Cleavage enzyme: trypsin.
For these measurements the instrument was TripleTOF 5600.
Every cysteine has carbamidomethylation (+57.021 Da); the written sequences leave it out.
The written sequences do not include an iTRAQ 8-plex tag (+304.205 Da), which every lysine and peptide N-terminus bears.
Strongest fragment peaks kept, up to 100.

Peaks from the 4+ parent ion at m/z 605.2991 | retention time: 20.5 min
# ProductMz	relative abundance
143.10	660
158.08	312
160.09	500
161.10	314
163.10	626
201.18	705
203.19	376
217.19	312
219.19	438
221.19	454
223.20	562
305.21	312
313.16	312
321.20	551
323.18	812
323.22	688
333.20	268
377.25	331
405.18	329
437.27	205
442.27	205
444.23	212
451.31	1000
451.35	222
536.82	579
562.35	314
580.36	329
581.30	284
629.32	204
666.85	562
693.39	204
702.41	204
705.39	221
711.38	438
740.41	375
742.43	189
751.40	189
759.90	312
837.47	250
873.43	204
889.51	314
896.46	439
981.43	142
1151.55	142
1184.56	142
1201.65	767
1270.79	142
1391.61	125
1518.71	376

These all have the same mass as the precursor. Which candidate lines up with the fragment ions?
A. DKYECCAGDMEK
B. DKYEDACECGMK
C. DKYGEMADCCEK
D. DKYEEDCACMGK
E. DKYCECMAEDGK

Answer: C

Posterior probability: 0.99
Annotated peaks: 451.31 = y1, 536.82 = b4²⁺, 562.35 = y2-H2O, 580.36 = y2, 666.85 = b6²⁺, 740.41 = y3, 759.90 = b8²⁺, 1201.65 = b5